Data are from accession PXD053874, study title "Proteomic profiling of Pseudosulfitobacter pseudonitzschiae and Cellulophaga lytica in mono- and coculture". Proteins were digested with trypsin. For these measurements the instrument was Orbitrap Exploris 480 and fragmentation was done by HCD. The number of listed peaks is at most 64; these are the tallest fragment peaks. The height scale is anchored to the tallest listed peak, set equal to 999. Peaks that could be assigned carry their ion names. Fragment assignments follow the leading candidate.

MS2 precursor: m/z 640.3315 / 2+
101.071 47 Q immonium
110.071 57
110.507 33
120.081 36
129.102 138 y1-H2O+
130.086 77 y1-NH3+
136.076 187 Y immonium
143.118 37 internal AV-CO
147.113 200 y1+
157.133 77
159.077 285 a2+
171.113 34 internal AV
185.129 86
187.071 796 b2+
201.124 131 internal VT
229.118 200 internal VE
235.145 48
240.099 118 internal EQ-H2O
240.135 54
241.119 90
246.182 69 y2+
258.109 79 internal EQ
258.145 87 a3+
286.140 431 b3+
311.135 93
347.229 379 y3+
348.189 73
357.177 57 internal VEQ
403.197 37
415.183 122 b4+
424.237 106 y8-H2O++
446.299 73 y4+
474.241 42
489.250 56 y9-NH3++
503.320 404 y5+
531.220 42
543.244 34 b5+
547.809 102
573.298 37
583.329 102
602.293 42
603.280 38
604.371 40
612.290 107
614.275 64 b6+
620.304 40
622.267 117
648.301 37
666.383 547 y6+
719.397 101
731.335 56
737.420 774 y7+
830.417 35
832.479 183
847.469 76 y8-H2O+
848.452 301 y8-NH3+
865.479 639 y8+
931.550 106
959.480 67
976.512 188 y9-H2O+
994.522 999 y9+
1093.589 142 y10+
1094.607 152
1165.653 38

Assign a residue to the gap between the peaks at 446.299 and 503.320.
The gap is 57.021, which matches glycine (G), residue mass 57.021.

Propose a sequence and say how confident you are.
DAVEQAYGVTVK
ID confidence: 0.99
Apparently also in the isolation window: IAYVLDKESLK, 2+, precursor 639.87. Ions: b2+ 185.129, b3+ 348.189, y5+ 604.371, y6+ 719.397, y7+ 832.479, y8+ 931.550, y9+ 1094.607, y10+ 1165.653